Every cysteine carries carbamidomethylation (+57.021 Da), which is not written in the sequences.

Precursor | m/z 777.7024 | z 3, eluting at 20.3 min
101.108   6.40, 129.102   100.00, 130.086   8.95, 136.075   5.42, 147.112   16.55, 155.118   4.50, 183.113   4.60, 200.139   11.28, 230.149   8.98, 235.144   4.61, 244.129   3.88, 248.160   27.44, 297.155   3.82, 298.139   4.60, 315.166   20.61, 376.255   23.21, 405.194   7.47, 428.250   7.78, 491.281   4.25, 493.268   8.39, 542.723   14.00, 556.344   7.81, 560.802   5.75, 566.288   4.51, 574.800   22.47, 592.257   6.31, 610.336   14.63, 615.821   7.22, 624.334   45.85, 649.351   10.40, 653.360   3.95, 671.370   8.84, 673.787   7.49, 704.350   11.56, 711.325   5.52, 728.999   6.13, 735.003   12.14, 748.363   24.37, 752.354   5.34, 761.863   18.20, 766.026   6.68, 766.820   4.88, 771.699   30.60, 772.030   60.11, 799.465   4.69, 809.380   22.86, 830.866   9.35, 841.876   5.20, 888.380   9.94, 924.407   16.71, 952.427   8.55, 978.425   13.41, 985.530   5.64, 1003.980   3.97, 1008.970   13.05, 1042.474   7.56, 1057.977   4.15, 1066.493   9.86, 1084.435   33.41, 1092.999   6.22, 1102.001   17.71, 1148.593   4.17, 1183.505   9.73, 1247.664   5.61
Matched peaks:
| m/z | ion |
|---|---|
| 147.112 | y1 |
| 248.160 | y2 |
| 376.255 | y3 |
| 491.281 | y4 |
| 649.351 | y6 |
| 809.380 | y7 |
| 405.194 | y7^2 |
| 924.407 | y8 |
| 1084.435 | y9 |
| 542.723 | y9^2 |
| 1183.505 | y10 |
| 592.257 | y10^2 |
| 673.787 | y11^2 |
| 766.820 | y13^2 |
| 830.866 | y14^2 |
| 888.380 | y15^2 |
| 952.427 | y16^2 |
| 1008.970 | y17^2 |
| 1066.493 | y18^2 |
| 711.325 | y18^3 |
| 1102.001 | y19^2 |
| 735.003 | y19^3 |
| 200.139 | b2 |
| 315.166 | b3 |
| 428.250 | b4 |
| 556.344 | b5 |
| 671.370 | b6 |
| 799.465 | b7 |
| 985.530 | b9 |
| 493.268 | b9^2 |
| 1148.593 | b10 |
| 574.800 | b10^2 |
| 1247.664 | b11 |
| 624.334 | b11^2 |
| 704.350 | b12^2 |
| 761.863 | b13^2 |
| 841.876 | b14^2 |
| 978.425 | b17^2 |
| 1042.474 | b18^2 |
| 1092.999 | b19^2 |
| 129.102 | y1-H2O |
| 130.086 | y1-NH3 |
| 230.149 | y2-H2O |
| 1057.977 | y18-NH3^2 |
| 183.113 | b2-NH3 |
| 297.155 | b3-H2O |
| 298.139 | b3-NH3 |
| 653.360 | b6-H2O |
| 566.288 | b10-NH3^2 |
| 615.821 | b11-NH3^2 |
| 101.108 | a1 |
| 771.699 | precursor-H2O^3 |
| 772.030 | precursor-NH3^3 |
| 244.129 | int KD |
| 136.075 | Imm-Y |
Top candidate: KADLKDKGEYVCDCGTDKTK [0.99]
Elemental formula: C96H159N27O36S2
Theoretical neutral mass: 2330.0882 Da
Mass error: -1.2 ppm
Backbone bonds with an ion: 17 of 19
From protein: Titin (TTN, Q8WZ42)
Position in protein: 12649-12668
Observed mass: 2330.085 Da

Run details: Sample origin: Homo sapiens. Cleavage enzyme: trypsin. Fragment ions were generated by HCD.